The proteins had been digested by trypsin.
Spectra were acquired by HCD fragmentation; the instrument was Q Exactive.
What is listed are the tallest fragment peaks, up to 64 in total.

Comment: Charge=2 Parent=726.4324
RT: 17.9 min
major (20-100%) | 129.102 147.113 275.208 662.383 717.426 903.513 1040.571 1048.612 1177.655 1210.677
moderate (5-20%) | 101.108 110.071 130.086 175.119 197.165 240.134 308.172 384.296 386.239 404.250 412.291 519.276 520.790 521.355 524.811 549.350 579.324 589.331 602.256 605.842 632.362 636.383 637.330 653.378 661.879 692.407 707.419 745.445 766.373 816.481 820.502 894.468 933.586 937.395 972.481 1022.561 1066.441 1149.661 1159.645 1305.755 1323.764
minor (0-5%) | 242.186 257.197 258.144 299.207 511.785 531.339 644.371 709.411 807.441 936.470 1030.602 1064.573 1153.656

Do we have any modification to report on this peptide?
Modifications to report: none.

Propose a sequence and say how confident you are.
KLGIHSALLDEKK
Reliability: almost certain, 99%
Lower-ranked matches: none in contention

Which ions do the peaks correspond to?
a1 101.108; imm H 110.071; y1-H2O 129.102; y1-NH3 130.086; y1 147.113; int(EK-H2O) 240.134; b2 242.186; y2-H2O 257.197; int(EK) 258.144; y2 275.208; b3 299.207; int(GIH) 308.172; a4 384.296; y3-H2O 386.239; y3 404.250; b4 412.291; y9-H2O^2 511.785; y4 519.276; y9^2 520.790; a5 521.355; b10^2 524.811; b5-H2O 531.339; b5 549.350; b11^2 589.331; y11^2 605.842; y5 632.362; b6 636.383; b12-H2O^2 644.371; b12^2 653.378; y12^2 662.383; b7 707.419; prec-H2O^2 717.426; y6 745.445; y7 816.481; b8 820.502; y8 903.513; b9 933.586; y9-H2O 1022.561; b10-H2O 1030.602; y9 1040.571; b10 1048.612; a11 1149.661; y10 1153.656; b11-H2O 1159.645; b11 1177.655; y11 1210.677; b12 1305.755; y12 1323.764

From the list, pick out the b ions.
b2, b3, b4, b5, b6, b7, b8, b9, b10, b11 and b12.

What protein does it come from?
Glutaredoxin-related protein 5, mitochondrial (GLRX5, Q86SX6), residues 140 to 152.

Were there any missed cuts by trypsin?
The missed-cleavage count is 2, with no cut after K1 and K12.